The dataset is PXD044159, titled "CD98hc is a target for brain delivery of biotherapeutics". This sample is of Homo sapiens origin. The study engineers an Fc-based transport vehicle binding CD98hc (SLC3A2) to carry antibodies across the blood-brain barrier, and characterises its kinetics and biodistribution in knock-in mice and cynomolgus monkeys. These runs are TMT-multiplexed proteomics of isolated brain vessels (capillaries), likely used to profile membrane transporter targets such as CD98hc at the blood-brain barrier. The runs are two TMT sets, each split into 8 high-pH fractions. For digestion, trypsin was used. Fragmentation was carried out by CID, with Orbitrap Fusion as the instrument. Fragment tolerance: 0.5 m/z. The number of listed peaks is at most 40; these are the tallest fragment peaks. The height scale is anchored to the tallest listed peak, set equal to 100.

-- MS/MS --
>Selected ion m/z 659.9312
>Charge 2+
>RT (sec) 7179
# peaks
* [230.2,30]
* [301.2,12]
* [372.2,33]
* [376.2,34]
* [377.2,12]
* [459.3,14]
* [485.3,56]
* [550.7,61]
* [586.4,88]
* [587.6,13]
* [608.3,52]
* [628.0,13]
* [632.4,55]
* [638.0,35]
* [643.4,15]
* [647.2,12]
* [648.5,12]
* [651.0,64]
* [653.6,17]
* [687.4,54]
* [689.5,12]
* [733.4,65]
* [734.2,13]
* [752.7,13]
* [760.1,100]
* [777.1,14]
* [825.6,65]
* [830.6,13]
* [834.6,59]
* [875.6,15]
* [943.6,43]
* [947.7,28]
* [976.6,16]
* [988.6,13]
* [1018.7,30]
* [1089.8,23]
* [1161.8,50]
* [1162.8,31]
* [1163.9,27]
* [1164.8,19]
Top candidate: (tmt)-AALFTPLK(tmt)
Probability: 0.99
PTMs: a TMT 6/10/11-plex tag on the N-terminus and a TMT 6/10/11-plex tag on K8 | Molecular formula: C58[13C]8H109N11[15N]2O14 | Calculated monoisotopic mass: 1317.8426 Da | Bond coverage: 7 of 7 | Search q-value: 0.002 | Organism: Homo sapiens | Observed mass: 1317.848 Da | Specificity: one end was not made by the enzyme | Order taken from the database: none
What each peak is: 586.4 (y3); 733.4 (b5); 651.0 (precursor-H2O^2); 834.6 (y5); 485.3 (b3); 632.4 (b4); 687.4 (y4); 943.6 (b7); 376.2 (y1); 372.2 (b2); 1018.7 (y7); 947.7 (y6); 587.6 (y3+i); 830.6 (b6); 377.2 (y1+i); 301.2 (b1)